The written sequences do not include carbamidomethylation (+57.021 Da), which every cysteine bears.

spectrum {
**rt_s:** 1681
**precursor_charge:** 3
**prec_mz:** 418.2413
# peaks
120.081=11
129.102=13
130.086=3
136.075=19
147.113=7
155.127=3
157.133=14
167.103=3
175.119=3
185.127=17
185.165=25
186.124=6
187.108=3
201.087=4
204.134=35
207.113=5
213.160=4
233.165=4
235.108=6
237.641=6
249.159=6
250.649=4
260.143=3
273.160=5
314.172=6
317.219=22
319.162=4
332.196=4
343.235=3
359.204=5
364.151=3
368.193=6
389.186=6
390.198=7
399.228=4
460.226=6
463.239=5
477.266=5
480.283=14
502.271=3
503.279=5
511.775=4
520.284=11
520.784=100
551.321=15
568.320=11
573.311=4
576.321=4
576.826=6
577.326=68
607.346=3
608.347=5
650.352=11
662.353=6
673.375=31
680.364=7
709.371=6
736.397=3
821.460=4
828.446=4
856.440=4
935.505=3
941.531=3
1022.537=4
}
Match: VLSNR(+10.01)PIMFR(+10.01)
Confidence in the match: 99%
Not ruled out: n/a
Molecular formula: C43[13C]12H93N9[15N]8O13S; Theoretical neutral mass: 1251.7025 Da; Mass error: -0.3 ppm; Backbone bonds with an ion: 8 of 9; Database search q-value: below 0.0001; Taxon: Homo sapiens; Measured neutral mass: 1251.702 Da
Peak annotations:
- immonium F, 120.08
- y(1), 185.13
- a(2), 185.17
- b(2), 213.16
- y(2), 332.20
- internal-SNR(+10.01), 368.19
- y(3), 463.24
- y(7)²⁺, 477.27
- y(8)-H2O²⁺, 511.78
- y(8)²⁺, 520.78
- y(9)-H2O²⁺, 568.32
- y(4), 576.32
- y(9)²⁺, 577.33
- y(5), 673.38

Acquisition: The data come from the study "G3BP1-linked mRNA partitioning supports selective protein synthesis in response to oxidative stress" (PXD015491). The origin of the sample is Homo sapiens. Sample conditions: strain: PC-3; material: cells; extract: streptavidin pull-down of APEX-biotinylated proteins; silac mix: light empty-vector APEX control and heavy APEX-G3BP1. Protease: trypsin. Instrument: Orbitrap Fusion Lumos, HCD.